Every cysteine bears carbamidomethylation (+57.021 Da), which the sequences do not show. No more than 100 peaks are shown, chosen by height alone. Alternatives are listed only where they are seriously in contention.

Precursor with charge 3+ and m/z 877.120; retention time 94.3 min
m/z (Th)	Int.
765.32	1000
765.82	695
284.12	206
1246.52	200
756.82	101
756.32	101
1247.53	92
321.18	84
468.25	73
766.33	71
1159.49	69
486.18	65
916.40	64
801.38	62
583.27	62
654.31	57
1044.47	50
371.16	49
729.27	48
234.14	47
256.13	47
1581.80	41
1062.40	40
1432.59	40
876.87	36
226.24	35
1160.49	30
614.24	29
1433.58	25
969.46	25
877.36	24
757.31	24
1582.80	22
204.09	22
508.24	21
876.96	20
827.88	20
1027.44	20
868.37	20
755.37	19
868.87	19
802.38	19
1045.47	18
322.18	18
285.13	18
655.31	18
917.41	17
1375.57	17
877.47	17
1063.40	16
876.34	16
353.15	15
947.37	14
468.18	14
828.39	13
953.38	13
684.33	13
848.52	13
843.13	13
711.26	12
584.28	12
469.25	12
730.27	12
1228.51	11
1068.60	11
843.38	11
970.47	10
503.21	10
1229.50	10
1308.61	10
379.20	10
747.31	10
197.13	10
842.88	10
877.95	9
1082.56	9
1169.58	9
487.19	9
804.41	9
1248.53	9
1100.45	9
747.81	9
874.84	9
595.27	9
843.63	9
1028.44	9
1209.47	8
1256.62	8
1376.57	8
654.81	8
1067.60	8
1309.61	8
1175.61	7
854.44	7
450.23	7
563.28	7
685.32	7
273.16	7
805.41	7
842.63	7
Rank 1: AVEKPPLIYSTSSSSIDVASFTSSR
Chance of being right: 0.60
Observed mass: 2628.338 Da
Fragment assignments: 450.23 (y4); 684.33 (y6); 755.37 (y7); 801.38 (y16-NH3 2+); 848.52 (b8); 854.44 (y8); 969.46 (y9); 970.47 (y9 isotope); 1082.56 (y10); 1169.58 (y11); 1256.62 (y12)

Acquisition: Taxon: Arabidopsis thaliana. Sample conditions: strain: Col-0; genotype: wild type; material: shoot; treatment: abscisic acid (ABA); dose: 50 µM; time: 90 min; extract: phosphopeptide enrichment (HAMMOC). Digested with trypsin. Mass spectrometer Q Exactive, fragmentation HCD.